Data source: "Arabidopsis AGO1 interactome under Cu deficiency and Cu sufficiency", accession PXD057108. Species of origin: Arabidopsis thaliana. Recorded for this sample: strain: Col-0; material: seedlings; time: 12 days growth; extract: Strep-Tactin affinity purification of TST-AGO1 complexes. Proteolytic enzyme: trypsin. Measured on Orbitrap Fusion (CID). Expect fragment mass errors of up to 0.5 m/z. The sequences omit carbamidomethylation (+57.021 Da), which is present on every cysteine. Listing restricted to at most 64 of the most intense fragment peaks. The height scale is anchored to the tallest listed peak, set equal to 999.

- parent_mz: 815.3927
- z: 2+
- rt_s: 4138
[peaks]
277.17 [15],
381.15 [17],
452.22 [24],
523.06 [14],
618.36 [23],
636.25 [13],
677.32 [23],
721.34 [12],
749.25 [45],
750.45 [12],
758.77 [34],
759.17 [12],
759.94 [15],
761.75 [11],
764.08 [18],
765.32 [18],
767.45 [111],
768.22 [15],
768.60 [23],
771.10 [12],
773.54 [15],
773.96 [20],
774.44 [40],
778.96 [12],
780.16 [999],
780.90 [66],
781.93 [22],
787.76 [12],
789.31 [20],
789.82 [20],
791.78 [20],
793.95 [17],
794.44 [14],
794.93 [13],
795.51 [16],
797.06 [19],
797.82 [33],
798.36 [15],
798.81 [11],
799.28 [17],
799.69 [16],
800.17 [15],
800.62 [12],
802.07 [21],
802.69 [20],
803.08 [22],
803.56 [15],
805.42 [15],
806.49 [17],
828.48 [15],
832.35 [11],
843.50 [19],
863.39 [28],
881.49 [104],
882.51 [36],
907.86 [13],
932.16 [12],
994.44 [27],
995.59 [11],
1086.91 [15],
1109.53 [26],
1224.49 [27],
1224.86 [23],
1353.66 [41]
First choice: IYEDDINPFAAFSK, probability 0.99
PTMs: none
Calculated monoisotopic mass: 1628.7722 Da
Precursor mass error: -0.9 ppm
Bond coverage: 8 of 13
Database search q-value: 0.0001
Measured neutral mass: 1628.771 Da
Ions assigned: 767.45 (y7); 881.49 (y8); 749.25 (b6); 1353.66 (y12); 882.51 (y8 iso1); 758.77 (y13 2+); 1224.49 (y11); 994.44 (y9); 1109.53 (y10); 452.22 (y4); 677.32 (y12 2+); 618.36 (b5-H2O); 995.59 (y9 iso1)